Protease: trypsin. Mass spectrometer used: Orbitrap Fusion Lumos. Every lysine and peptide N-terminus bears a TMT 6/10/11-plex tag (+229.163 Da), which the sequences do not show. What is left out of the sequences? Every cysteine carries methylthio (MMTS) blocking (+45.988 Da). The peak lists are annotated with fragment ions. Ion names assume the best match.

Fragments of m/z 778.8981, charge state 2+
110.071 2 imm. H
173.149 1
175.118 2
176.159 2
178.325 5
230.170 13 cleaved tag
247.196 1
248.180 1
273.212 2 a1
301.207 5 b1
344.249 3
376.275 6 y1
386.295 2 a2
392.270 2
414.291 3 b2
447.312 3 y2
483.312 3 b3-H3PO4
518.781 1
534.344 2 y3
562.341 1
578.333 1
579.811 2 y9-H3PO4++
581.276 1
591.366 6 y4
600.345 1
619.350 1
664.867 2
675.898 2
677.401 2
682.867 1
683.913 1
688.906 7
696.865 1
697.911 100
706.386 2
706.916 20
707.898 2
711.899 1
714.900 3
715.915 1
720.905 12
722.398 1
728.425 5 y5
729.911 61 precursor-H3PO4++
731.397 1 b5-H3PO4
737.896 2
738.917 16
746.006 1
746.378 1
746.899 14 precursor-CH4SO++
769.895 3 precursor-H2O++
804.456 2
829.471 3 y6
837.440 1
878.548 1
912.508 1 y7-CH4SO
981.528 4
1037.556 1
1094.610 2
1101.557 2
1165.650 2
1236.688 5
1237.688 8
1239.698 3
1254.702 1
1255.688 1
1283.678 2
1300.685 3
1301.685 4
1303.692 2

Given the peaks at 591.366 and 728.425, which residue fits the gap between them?
Difference 137.059, in line with histidine (H) (residue mass 137.059).

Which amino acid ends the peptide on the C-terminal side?
K = lysine.

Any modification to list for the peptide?
Yes (phosphorylation on S3 and oxidation on M4).

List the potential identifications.
ALS(+79.97)M(+15.99)THGSAK (prob. 98%)

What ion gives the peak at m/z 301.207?
What appears at m/z 301.207 is b1, namely the first residue (A), charge 1+.

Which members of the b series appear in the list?
b1 and b2.